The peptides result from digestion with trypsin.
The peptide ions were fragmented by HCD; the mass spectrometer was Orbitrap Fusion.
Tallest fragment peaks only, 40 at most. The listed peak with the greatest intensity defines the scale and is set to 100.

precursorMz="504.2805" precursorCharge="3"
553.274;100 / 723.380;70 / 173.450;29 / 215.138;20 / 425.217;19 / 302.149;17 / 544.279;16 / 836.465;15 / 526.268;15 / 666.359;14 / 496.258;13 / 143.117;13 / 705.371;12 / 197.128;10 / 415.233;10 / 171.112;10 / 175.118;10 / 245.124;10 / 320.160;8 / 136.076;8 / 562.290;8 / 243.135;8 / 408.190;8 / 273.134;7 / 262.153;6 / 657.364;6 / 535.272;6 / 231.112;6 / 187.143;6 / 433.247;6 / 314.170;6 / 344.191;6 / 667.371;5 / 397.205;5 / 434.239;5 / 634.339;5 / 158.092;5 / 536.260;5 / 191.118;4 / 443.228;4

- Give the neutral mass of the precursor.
  1509.820 Da. Working: subtract the proton mass 1.00728 from the m/z, then multiply by 3.

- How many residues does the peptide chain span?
  Number of residues: 14.

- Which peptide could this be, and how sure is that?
  EIAFTIIGLGAYSR [almost certain]

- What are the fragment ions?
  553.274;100 y5 / 723.380;70 y7 / 173.450;29 none / 215.138;20 a2 / 425.217;19 y3 / 302.149;17 internal AFT-H2O / 544.279;16 b5-H2O / 836.465;15 y8 / 526.268;15 none / 666.359;14 y6 / 496.258;13 y4 / 143.117;13 internal IG-CO / 705.371;12 y7-H2O / 197.128;10 none / 415.233;10 none / 171.112;10 internal IG / 175.118;10 y1 / 245.124;10 y2-NH3 / 320.160;8 internal AFT / 136.076;8 immonium Y / 562.290;8 b5 / 243.135;8 b2 / 408.190;8 y3-NH3 / 273.134;7 none / 262.153;6 y2 / 657.364;6 b6-H2O / 535.272;6 y5-H2O / 231.112;6 none / 187.143;6 none / 433.247;6 internal IAFT / 314.170;6 b3 / 344.191;6 none / 667.371;5 none / 397.205;5 none / 434.239;5 none / 634.339;5 none / 158.092;5 y1-NH3 / 536.260;5 none / 191.118;4 none / 443.228;4 b4-H2O

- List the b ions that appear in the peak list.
  b2, b3 and b5.

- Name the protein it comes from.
  Peptide chain release factor 1 (prfA, Q8R5W0), residues 168 to 181.

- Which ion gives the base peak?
  At m/z 553.274 the ion is y5, which denotes the last 5 residues (GAYSR), charge 1+.